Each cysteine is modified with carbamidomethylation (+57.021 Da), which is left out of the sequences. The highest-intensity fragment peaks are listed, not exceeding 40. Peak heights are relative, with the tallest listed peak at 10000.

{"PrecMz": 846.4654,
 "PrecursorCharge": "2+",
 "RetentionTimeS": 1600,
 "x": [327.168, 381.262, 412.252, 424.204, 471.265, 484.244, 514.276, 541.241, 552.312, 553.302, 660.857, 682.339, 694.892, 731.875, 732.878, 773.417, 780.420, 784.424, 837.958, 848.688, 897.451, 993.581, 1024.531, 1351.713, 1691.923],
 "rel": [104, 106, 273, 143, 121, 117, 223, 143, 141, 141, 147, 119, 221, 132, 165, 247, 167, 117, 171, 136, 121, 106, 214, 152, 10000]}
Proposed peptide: LVQAEKDKVEYLEK
Assignment confidence: 0.90
Elemental formula: C76H126N18O25 | Calculated monoisotopic mass: 1690.9142 Da | Precursor mass error: +1.2 ppm | Share of listed intensity explained: 84% | Bonds covered: 6 of 13 | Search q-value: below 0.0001 | Residues the ladder does not order: L1-Q3, E5-D7, V9-E10, Y11-E13
Identified fragments: 552.31 is y4, 780.42 is y6, 1351.71 is y11, 412.25 is b4, 784.42 is b7, 773.42 is b13++, 731.88 is y12-NH3++, 993.58 is b9-H2O, 837.96 is prec-NH3++, 1691.92 is prec

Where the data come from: Sample source (organism): Flavobacterium johnsoniae. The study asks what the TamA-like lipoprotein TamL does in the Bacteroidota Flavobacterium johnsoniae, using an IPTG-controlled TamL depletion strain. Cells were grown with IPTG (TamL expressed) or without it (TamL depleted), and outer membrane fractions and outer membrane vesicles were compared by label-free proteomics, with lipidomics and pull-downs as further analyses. Conditions of this sample: medium: CYE medium. The peptides come from proteins digested with trypsin. Source instrument: timsTOF Pro.